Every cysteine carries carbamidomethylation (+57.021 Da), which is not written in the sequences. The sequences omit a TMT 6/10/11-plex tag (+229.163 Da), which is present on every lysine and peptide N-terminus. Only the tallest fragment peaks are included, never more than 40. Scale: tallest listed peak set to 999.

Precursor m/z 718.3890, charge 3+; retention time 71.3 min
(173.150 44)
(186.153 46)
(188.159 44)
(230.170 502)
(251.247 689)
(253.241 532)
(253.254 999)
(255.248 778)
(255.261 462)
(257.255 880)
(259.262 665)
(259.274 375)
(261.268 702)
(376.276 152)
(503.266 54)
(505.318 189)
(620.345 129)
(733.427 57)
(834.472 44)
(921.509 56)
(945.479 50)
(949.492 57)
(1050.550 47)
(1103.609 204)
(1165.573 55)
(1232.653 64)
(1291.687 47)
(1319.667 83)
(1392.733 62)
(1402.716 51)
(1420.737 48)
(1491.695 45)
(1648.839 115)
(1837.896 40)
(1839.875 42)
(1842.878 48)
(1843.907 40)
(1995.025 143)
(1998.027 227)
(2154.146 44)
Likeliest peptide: GSEKQDESTIDEK, 0.99
PTMs: only the fixed ones
Elemental formula: C82[13C]12H156N19[15N]3O34
Theoretical neutral mass: 2152.1468 Da
Organism: Mytilus galloprovincialis
Measured neutral mass: 2152.145 Da
Order taken from the database: G1-E3, K4-Q5
Fragment assignments: 230.170 is tag ion; 376.276 is y1; 503.266 is b3; 505.318 is y2; 620.345 is y3; 733.427 is y4; 834.472 is y5; 921.509 is y6; 1050.550 is y7; 1103.609 is b6; 1165.573 is y8; 1232.653 is b7; 1392.733 is a9; 1402.716 is b9-H2O; 1420.737 is b9; 1648.839 is b11

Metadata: The sample was sourced from Mytilus galloprovincialis. The sample: material: oocytes; multiplexed conditions: seawater control, DMSO 1.5 M, ethylene glycol 1.5 M, each cryoprotectant with flash freezing or monitored slow freezing; fraction: 1. Protein digestion was performed with trypsin. Spectra from LTQ Orbitrap Elite.